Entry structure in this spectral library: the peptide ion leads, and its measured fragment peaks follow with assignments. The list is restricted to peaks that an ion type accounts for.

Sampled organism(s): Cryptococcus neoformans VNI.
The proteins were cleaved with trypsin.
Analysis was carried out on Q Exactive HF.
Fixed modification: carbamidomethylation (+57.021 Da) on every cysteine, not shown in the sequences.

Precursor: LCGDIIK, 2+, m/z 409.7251
mass_to_charge 84.08, intensity 3, label imm K-NH3
mass_to_charge 86.10, intensity 100, label imm L/I
mass_to_charge 129.10, intensity 6, label y1-H2O
mass_to_charge 130.09, intensity 5, label y1-NH3
mass_to_charge 133.04, intensity 1, label imm C(cam)
mass_to_charge 147.11, intensity 11, label y1
mass_to_charge 246.13, intensity 5, label a2
mass_to_charge 260.20, intensity 5, label y2
mass_to_charge 274.12, intensity 10, label b2
mass_to_charge 286.14, intensity 5, label internal GDI
mass_to_charge 333.09, intensity 2, label internal CGD
mass_to_charge 353.18, intensity 1, label y6++
mass_to_charge 373.28, intensity 3, label y3
mass_to_charge 399.22, intensity 2, label internal GDII
mass_to_charge 418.18, intensity 1, label a4
mass_to_charge 446.17, intensity 6, label b4
mass_to_charge 531.26, intensity 2, label a5
mass_to_charge 545.33, intensity 25, label y5
mass_to_charge 559.25, intensity 3, label b5
mass_to_charge 705.36, intensity 22, label y6
Confidence: secure, 99%

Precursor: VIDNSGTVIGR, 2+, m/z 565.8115
mass_to_charge 72.08, intensity 32, label imm V
mass_to_charge 74.06, intensity 3, label imm T
mass_to_charge 86.10, intensity 38, label imm L/I
mass_to_charge 87.06, intensity 1, label imm N
mass_to_charge 175.12, intensity 2, label y1
mass_to_charge 185.17, intensity 100, label a2
mass_to_charge 201.12, intensity 3, label internal TV
mass_to_charge 202.08, intensity 2, label internal NS
mass_to_charge 213.16, intensity 46, label b2
mass_to_charge 229.12, intensity 5, label internal ID
mass_to_charge 230.08, intensity 3, label internal DN
mass_to_charge 232.14, intensity 17, label y2
mass_to_charge 317.11, intensity 1, label internal DNS
mass_to_charge 328.19, intensity 10, label b3
mass_to_charge 345.22, intensity 9, label y3
mass_to_charge 442.23, intensity 2, label b4
mass_to_charge 444.29, intensity 5, label y4
mass_to_charge 511.25, intensity 1, label b5-H2O
mass_to_charge 529.26, intensity 4, label b5
mass_to_charge 545.34, intensity 3, label y5
mass_to_charge 602.36, intensity 18, label y6
mass_to_charge 689.39, intensity 7, label y7
mass_to_charge 786.40, intensity 1, label b8
mass_to_charge 803.44, intensity 6, label y8
mass_to_charge 901.44, intensity 2, label y9-NH3
mass_to_charge 918.47, intensity 8, label y9
Confidence: secure, 99%

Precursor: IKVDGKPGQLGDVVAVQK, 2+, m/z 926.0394
mass_to_charge 101.07, intensity 18, label imm Q
mass_to_charge 129.10, intensity 32, label y1-H2O
mass_to_charge 147.11, intensity 16, label y1
mass_to_charge 242.19, intensity 14, label b2
mass_to_charge 257.16, intensity 13, label y2-H2O
mass_to_charge 258.14, intensity 18, label y2-NH3
mass_to_charge 275.17, intensity 42, label y2
mass_to_charge 341.25, intensity 16, label b3
mass_to_charge 371.19, intensity 9, label internal GDVV
mass_to_charge 374.24, intensity 20, label y3
mass_to_charge 445.28, intensity 30, label y4
mass_to_charge 456.28, intensity 78, label b4
mass_to_charge 513.30, intensity 8, label b5
mass_to_charge 641.40, intensity 100, label b6
mass_to_charge 643.41, intensity 18, label y6
Confidence: secure, 99%